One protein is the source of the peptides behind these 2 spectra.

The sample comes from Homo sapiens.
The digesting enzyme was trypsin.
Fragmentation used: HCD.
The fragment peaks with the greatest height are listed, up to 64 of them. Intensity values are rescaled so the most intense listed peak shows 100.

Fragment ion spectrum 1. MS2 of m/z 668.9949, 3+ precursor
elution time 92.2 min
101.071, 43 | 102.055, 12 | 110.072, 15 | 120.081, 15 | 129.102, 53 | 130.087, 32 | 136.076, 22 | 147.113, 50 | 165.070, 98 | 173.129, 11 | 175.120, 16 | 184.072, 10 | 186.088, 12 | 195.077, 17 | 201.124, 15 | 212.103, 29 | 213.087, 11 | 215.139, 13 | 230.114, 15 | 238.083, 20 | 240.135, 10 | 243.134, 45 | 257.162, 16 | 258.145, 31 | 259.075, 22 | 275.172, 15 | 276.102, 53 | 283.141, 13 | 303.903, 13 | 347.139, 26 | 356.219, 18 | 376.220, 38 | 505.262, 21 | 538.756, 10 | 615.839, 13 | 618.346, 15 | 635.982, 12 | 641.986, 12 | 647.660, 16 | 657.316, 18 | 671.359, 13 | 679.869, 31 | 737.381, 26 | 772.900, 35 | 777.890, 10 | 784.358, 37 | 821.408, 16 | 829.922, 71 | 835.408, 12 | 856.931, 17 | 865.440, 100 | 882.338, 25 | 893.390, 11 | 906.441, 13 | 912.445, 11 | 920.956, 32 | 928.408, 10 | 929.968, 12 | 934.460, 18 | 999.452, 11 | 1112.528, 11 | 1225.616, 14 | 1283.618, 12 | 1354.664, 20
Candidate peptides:
  M[+15.9949]QANADQVERDILETQK (prob. 99%)
Peaks accounted for: 101.071: imm. Q | 102.055: imm. E | 129.102: y1-H2O | 130.087: y1-NH3 | 147.113: y1 | 186.088: int. AN | 212.103: b2-CH4SO | 215.139: int. LE-CO | 230.114: int. TQ | 243.134: int. LE | 257.162: y2-H2O | 258.145: y2-NH3 | 259.075: b2-NH3 | 275.172: y2 | 276.102: b2 | 283.141: b3-CH4SO | 347.139: b3 | 356.219: int. ILE | 376.220: y3 | 505.262: y4 | 615.839: y10^2 | 618.346: y5 | 647.660: prec-CH4SO^3 | 671.359: y11-NH3^2 | 679.869: y11^2 | 737.381: y12^2 | 772.900: y13^2 | 821.408: y14-NH3^2 | 829.922: y14^2 | 856.931: y15-NH3^2 | 865.440: y15^2 | 920.956: y16-NH3^2

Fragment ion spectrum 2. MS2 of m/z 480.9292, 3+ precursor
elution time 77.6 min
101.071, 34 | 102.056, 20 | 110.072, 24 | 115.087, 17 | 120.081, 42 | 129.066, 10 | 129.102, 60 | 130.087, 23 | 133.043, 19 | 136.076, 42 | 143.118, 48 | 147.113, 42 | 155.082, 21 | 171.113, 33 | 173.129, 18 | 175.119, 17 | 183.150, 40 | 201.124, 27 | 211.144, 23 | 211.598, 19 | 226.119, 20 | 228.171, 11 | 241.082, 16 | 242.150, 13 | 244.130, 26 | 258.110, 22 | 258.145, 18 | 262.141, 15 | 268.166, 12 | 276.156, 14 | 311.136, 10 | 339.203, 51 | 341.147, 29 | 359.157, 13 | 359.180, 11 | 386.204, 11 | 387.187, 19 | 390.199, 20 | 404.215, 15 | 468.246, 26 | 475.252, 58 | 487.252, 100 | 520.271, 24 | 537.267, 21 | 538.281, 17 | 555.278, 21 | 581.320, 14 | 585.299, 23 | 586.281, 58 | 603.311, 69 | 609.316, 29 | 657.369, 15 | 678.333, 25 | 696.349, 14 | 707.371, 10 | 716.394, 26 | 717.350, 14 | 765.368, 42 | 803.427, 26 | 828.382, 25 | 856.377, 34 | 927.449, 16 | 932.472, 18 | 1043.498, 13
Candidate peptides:
  VAPLQESIQAQEK (prob. 99%)
Peaks accounted for: 101.071: imm. Q | 102.056: imm. E | 129.102: y1-H2O | 130.087: y1-NH3 | 143.118: a2 | 147.113: y1 | 171.113: b2 | 258.145: y2-H2O | 268.166: b3 | 276.156: y2 | 339.203: int. PLQ | 386.204: y3-H2O | 387.187: y3-NH3 | 404.215: y3 | 468.246: int. PLQE | 475.252: y4 | 555.278: int. PLQES | 585.299: y5-H2O | 586.281: y5-NH3 | 603.311: y5 | 707.371: b7-H2O | 716.394: y6 | 803.427: y7 | 932.472: y8 | 1043.498: y9-NH3

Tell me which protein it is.
Envoplakin (EVPL, Q92817).